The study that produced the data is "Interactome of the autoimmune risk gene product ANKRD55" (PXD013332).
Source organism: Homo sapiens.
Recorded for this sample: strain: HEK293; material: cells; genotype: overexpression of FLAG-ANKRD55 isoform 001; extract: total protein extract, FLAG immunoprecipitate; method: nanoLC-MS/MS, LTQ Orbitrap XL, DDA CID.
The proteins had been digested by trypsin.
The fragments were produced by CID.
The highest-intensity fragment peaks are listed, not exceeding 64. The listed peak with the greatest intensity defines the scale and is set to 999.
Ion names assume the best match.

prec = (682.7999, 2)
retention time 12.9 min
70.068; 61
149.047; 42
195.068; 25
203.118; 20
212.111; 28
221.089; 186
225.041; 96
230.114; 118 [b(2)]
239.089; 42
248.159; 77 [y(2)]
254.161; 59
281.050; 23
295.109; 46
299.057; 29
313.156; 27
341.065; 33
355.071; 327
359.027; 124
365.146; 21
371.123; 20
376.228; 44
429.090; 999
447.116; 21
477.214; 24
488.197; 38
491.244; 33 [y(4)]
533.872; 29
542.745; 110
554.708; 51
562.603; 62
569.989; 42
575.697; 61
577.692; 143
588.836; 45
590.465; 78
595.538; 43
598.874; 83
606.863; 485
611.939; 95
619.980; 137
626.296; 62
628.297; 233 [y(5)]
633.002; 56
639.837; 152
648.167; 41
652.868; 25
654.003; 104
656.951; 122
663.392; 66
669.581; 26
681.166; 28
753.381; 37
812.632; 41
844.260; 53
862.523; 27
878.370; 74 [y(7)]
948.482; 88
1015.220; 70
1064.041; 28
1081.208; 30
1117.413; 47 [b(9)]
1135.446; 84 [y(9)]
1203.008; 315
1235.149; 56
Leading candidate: TQEQC[Trioxidation]VHNETK, about even
Neutral mass: 1363.585 Da